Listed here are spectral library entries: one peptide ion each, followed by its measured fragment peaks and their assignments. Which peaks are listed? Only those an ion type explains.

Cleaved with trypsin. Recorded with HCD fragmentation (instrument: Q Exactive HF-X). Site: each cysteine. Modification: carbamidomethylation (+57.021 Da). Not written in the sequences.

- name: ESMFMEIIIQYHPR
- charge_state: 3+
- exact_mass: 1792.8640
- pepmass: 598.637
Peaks
102.057 : 0.12 = a1 / 104.055 : 0.44 = imm M / 120.083 : 1.00 = imm F / 175.121 : 0.10 = y1 / 189.090 : 0.11 = a2 / 199.074 : 0.16 = b2-18 / 199.183 : 0.20 = internal II-28 / 215.142 : 0.16 = internal EI-28
217.084 : 0.12 = b2 / 227.178 : 0.14 = internal II / 243.137 : 0.16 = internal EI / 251.124 : 0.36 = internal MF-28 / 261.094 : 0.39 = internal ME / 272.175 : 0.49 = y2 / 279.120 : 0.19 = internal MF / 330.116 : 0.33 = b3-18
356.221 : 0.11 = internal EII / 374.179 : 0.24 = internal MEI / 407.227 : 0.12 = y6^2 / 408.164 : 0.18 = internal FME / 409.235 : 0.22 = y3 / 463.769 : 0.18 = y7^2 / 477.186 : 0.22 = b4-18 / 520.311 : 0.12 = y8^2
521.250 : 0.11 = internal FMEI / 572.301 : 0.39 = y4 / 575.828 : 0.09 = y9-18^2 / 584.836 : 0.14 = y9^2 / 650.356 : 0.15 = y10^2 / 700.362 : 0.64 = y5 / 723.892 : 0.10 = y11^2 / 813.447 : 0.73 = y6
926.533 : 0.45 = y7 / 1039.616 : 0.16 = y8 / 1168.668 : 0.09 = y9
Match probability: 0.99

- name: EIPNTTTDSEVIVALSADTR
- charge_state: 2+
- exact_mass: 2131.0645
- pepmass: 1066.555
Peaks
212.106 : 0.29 = internal PN / 215.142 : 0.17 = a2 / 243.137 : 0.05 = b2 / 276.170 : 0.37 = y2 / 295.144 : 0.06 = internal PNT-18 / 313.155 : 0.27 = internal PNT / 391.199 : 0.05 = y3 / 414.205 : 0.11 = internal PNTT
462.238 : 0.08 = y4 / 549.270 : 0.38 = y5 / 630.281 : 0.19 = internal PNTTTD / 662.356 : 0.22 = y6 / 733.394 : 0.49 = y7 / 832.464 : 0.36 = y8 / 936.485 : 0.24 = y18-18^2 / 945.496 : 1.00 = y18^2
1044.621 : 0.20 = y10 / 1173.664 : 0.10 = y11 / 1260.697 : 0.18 = y12 / 1375.725 : 0.17 = y13 / 1476.773 : 0.21 = y14 / 1577.821 : 0.16 = y15 / 1678.875 : 0.10 = y16
Match probability: 0.99

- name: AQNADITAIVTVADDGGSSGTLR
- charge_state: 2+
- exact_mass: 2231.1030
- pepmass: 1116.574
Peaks
175.121 : 0.13 = y1 / 186.090 : 0.12 = internal NA / 200.106 : 0.28 = b2 / 301.119 : 0.15 = internal NAD / 314.149 : 0.20 = b3 / 385.188 : 0.15 = b4 / 500.215 : 0.34 = b5 / 585.310 : 0.14 = a6
596.274 : 0.16 = b6-17 / 613.300 : 0.26 = b6 / 714.351 : 0.14 = b7 / 734.389 : 0.40 = y8 / 785.392 : 0.31 = b8 / 849.417 : 0.22 = y9 / 898.479 : 0.26 = b9 / 964.444 : 0.32 = y10
1035.483 : 1.00 = y11 / 1108.064 : 0.11 = parent-17^2 / 1134.552 : 0.37 = y12 / 1235.602 : 0.91 = y13 / 1334.671 : 0.90 = y14 / 1447.755 : 0.45 = y15 / 1518.792 : 0.31 = y16 / 1619.845 : 0.44 = y17
Match probability: 0.99